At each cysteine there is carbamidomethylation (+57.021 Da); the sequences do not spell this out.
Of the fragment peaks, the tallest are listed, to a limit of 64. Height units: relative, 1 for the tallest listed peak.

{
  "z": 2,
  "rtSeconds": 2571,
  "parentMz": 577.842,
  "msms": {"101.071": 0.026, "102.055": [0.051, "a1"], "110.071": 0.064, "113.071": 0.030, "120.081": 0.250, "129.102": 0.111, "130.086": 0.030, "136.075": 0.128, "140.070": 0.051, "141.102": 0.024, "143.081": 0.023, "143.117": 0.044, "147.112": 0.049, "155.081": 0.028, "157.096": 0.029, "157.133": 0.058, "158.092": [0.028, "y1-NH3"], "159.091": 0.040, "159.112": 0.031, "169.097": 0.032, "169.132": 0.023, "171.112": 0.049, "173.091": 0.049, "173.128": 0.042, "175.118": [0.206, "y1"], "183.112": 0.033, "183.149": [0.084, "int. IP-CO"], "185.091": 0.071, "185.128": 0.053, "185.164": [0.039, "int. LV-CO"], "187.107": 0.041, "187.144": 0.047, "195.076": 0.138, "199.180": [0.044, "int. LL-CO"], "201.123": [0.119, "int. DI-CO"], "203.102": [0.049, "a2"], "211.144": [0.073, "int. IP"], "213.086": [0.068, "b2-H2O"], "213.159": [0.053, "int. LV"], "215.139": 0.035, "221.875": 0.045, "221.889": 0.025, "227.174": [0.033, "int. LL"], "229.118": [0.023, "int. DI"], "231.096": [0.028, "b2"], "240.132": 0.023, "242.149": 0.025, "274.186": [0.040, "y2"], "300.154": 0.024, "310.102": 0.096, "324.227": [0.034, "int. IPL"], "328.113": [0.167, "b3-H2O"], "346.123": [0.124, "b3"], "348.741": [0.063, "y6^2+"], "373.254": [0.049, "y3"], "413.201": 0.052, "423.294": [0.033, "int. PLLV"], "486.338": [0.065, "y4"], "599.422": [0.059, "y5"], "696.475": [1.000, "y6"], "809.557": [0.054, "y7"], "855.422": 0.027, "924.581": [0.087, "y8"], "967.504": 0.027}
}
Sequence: ETDIPLLVVR 99%
Modifications: none; Formula: C52H91N13O16; Calculated monoisotopic mass: 1153.6707 Da; Share of listed intensity explained: 57%; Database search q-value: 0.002; Observed mass: 1153.669 Da; Order not shown by the fragments: E1-T2

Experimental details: Recorded for this sample: organism: Homo sapiens; material: ancient dental calculus; protein fraction: insoluble (GuHCl). The digestion used trypsin.